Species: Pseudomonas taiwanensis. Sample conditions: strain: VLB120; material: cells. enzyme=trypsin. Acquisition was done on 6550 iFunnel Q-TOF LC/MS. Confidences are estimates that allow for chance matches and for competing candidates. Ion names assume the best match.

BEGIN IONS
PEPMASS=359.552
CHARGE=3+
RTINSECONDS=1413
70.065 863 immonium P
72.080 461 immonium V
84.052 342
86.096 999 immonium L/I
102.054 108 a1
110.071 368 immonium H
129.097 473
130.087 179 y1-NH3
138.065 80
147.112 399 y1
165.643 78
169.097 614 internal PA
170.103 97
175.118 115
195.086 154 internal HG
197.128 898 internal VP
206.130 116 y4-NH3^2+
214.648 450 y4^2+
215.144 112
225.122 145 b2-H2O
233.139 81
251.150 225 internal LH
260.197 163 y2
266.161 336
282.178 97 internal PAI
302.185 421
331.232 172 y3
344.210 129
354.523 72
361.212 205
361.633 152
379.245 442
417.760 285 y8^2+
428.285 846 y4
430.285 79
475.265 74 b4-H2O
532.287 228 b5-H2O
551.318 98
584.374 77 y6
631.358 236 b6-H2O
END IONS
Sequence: EILHGVPAIK (almost certain, 99%)
Theoretical neutral mass: 1075.6390 Da; Intensity explained: 71%; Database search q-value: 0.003; Observed mass: 1075.634 Da; Order taken from the database: E1-I2, L3-H4, G5-V6